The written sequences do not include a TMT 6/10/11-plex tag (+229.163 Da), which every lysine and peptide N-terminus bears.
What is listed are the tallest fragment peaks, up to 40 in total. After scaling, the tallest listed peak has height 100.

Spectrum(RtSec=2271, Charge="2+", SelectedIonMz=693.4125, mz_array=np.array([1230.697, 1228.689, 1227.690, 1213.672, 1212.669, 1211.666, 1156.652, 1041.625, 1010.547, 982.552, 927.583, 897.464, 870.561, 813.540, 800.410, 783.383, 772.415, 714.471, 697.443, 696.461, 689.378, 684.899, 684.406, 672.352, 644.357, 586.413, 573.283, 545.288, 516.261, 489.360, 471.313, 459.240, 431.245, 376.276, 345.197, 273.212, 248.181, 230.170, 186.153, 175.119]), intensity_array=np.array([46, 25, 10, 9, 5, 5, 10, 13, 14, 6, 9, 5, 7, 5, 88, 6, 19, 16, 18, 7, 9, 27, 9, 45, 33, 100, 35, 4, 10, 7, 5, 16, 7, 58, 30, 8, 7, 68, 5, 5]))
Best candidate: DNGGVQPLK
Confidence: almost certain
Lower-ranked matches: none
PTMs: only the fixed ones | Formula: C55[13C]8H106N14[15N]2O18 | Error: +1.8 ppm | Matched intensity: 82% | Bond coverage: 8 of 8 | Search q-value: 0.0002 | Protein match: LD24646p (pch2, Q8SX76) | Location: 70-78 | Species: Drosophila melanogaster | Residues whose order the peaks leave open: none
Assigned peaks:
intact tag	230.170
b1	345.197
y1	376.276
a2	431.245
b2	459.240
y2	489.360
b3	516.261
a4	545.288
b4	573.283
y3	586.413
a5	644.357
b5	672.352
p-H2O++	684.406
p-NH3++	684.899
y4-H2O	696.461
y4-NH3	697.443
y4	714.471
a6	772.415
b6-NH3	783.383
b6	800.410
y5	813.540
y6	870.561
b7	897.464
y7	927.583
a8	982.552
b8	1010.547
y8	1041.625

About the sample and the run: In terms of species, the sample is from Drosophila melanogaster. Conditions of this sample: run type: fraction series; strain: w1118; material: thorax (skeletal muscle), male; mixed conditions: age 1 week and 8 weeks; fraction: 14. The protease used was trypsin. The instrument was Orbitrap Fusion, and the fragmentation method was HCD.